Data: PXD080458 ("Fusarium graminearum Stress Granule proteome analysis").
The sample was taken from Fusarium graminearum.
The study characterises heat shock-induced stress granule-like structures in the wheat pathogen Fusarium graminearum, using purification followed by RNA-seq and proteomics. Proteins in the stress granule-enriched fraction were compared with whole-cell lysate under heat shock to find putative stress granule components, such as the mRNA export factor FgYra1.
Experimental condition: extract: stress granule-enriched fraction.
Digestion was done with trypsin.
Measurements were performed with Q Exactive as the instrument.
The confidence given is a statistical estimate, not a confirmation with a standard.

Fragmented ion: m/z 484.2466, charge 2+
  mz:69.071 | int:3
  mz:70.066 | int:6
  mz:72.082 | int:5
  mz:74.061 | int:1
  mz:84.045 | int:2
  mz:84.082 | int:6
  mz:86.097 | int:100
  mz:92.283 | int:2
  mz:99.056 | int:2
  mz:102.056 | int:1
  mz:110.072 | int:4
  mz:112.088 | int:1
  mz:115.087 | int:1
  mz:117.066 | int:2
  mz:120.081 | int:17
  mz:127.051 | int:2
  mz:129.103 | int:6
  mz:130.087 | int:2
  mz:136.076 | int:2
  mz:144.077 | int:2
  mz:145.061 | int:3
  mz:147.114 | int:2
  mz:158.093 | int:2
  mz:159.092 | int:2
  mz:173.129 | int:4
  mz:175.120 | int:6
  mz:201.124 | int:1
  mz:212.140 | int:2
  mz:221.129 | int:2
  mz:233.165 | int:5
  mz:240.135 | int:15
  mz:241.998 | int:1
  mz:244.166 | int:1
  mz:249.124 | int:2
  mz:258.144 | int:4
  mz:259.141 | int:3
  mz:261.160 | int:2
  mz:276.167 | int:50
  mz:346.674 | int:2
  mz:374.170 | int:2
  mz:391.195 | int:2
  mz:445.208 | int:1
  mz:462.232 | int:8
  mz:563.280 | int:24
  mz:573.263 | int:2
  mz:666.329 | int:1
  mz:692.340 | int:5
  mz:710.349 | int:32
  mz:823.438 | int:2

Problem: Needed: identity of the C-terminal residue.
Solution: The residue is arginine (R).

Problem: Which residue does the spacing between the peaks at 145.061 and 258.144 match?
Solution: The observed gap, 113.083, agrees with the residue mass of leucine or isoleucine (L/I), 113.084.

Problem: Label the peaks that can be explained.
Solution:
y1 175.120
y2 276.167
y3 391.195
y4 462.232
y5 563.280
y6 710.349
y7 823.438
b2 145.061
b3 258.144
y1-NH3 158.093
y2-NH3 259.141
y3-NH3 374.170
y4-NH3 445.208
y6-H2O 692.340
y6-H2O^2 346.674
b2-H2O 127.051
b3-H2O 240.135
a2 117.066
SI-CO internal 173.129
SI internal 201.124
FT-CO internal 221.129
IF-CO internal 233.165
FT internal 249.124
IF internal 261.160
immonium T 74.061
immonium L/I 86.097
immonium R-NH3 112.088
immonium F 120.081

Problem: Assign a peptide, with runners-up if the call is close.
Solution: {"GSIFTAN(+0.98)TR": "very high"}

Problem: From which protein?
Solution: Uncharacterized protein (FUG_LOCUS245058, A0A679NLN3, Gibberella zeae), residues 13 to 21.

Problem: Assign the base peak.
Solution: Peak m/z 86.097 -> immonium L/I: the immonium ion of leucine or isoleucine.

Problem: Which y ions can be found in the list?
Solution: y1, y2, y3, y4, y5, y6 and y7.